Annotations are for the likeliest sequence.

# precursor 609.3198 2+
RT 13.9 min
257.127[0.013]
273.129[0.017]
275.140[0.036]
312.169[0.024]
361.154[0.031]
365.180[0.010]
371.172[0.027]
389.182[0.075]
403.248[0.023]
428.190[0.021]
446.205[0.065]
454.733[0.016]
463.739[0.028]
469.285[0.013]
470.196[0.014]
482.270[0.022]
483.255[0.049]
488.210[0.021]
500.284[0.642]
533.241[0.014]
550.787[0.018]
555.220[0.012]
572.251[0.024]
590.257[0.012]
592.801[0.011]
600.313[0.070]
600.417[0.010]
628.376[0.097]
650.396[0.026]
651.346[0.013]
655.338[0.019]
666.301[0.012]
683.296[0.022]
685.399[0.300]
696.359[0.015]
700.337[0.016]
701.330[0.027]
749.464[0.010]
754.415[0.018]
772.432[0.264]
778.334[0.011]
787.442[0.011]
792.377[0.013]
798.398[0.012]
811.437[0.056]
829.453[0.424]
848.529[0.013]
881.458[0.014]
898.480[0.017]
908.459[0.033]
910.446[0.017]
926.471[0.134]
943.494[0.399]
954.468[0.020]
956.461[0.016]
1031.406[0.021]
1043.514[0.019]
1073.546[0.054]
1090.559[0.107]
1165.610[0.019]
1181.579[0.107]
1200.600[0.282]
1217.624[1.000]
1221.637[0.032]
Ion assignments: y4+ = 500.28; y5+ +K = 628.38; y6+ +G = 685.40; y7+ +S = 772.43; y8+ +G = 829.45; y9+ +N = 943.49; y10+ +F = 1090.56; b2+ +[Formyl]-VF = 275.14; b3+ +N = 389.18; b4+ +G = 446.21; b5+ +S = 533.24; b6+ +G = 590.26; b10+ = 1043.51; y4-H2O+ = 482.27; y4-NH3+ = 483.26; y7-H2O+ = 754.42; y8-H2O+ = 811.44; y9-NH3+ = 926.47; y9-NH3++ = 463.74; y10-NH3+ = 1073.55; b2-H2O+ = 257.13; b3-H2O+ = 371.17; b4-H2O+ = 428.19; b6-H2O+ = 572.25; b7-H2O+ = 700.34; b7-NH3+ = 701.33; p-H2O++ = 600.31; p+ = 1217.62
Candidate peptides:
- [Formyl]-VFNGSGKPIDR, probability 0.85
Mods: formylation on the N-terminus
Matched intensity: 80%
Cleavages seen: 8 of 10
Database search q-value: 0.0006
Source protein: V-type proton ATPase subunit B, brain isoform (Atp6v1b2, P62814)
Protein positions: 131-141
Protein's organism: Mus musculus
Measured neutral mass: 1216.625 Da
Residues whose order the peaks leave open: P8-D10

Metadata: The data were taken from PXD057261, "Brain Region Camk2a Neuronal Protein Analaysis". Species: Mus musculus. Experimental condition: extract: BONCAT-labelled protein enrichment (DBCO beads). The digest was prepared with trypsin. The mass spectrometer was timsTOF Pro.